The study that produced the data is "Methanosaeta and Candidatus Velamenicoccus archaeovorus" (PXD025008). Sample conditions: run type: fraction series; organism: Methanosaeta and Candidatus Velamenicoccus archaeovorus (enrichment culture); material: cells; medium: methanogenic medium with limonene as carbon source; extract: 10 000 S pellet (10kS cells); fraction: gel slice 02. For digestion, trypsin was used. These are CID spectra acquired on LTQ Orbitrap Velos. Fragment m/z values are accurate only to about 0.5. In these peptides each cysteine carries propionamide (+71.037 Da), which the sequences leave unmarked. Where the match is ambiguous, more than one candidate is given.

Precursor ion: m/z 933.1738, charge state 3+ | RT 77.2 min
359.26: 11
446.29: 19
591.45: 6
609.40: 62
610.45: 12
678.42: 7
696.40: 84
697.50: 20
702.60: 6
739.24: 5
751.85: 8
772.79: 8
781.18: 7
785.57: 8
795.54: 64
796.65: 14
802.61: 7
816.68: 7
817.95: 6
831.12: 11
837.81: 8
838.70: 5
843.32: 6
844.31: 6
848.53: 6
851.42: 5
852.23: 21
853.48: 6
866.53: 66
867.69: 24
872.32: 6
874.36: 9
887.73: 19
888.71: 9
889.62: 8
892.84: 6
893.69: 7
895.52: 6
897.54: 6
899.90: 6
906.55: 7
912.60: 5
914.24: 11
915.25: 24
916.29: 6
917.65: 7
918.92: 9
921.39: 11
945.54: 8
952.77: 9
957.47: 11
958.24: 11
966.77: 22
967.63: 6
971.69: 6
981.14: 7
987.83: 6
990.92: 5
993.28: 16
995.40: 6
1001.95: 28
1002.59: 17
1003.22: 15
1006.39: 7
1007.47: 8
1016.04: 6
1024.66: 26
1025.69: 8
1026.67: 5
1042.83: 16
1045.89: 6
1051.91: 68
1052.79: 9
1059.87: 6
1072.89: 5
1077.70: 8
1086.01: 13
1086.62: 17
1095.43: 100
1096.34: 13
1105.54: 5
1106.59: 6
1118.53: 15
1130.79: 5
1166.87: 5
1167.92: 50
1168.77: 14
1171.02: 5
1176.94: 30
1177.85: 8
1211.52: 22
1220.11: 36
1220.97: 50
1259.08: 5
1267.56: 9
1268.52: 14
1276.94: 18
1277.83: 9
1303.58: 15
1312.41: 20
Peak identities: [(359.26, "y3 +IAR"), (446.29, "y4 +S"), (609.40, "y5 +Y"), (696.40, "y6 +S"), (795.54, "y7 +V"), (866.53, "y8 +A"), (1024.66, "y10 +SA"), (702.60, "b14^2"), (816.68, "b16^2 +VE"), (852.23, "b17^2 +A"), (887.73, "b18^2 +A"), (966.77, "b20^2 +SA"), (1001.95, "b21^2 +A"), (1051.91, "b22^2 +V"), (1095.43, "b23^2 +S"), (1176.94, "b24^2 +Y"), (1220.11, "b25^2 +S"), (1276.94, "b26^2 +I"), (1312.41, "b27^2 +A"), (591.45, "y5-H2O"), (678.42, "y6-H2O"), (848.53, "y8-H2O"), (1077.70, "y11-H2O"), (971.69, "b10-H2O"), (993.28, "b21-H2O^2"), (1042.83, "b22-H2O^2"), (1167.92, "b24-H2O^2"), (610.45, "y5 isotope"), (697.50, "y6 isotope"), (796.65, "y7 isotope"), (867.69, "y8 isotope"), (1025.69, "y10 isotope")]
Candidate: ILDAAHLIAASDLVVEAASAAVSYSIAR
Estimated probability: 0.99
Next best: none close
PTMs: none
Molecular formula: C124H205N33O40
Error: -0.9 ppm
Share of listed intensity explained: 59%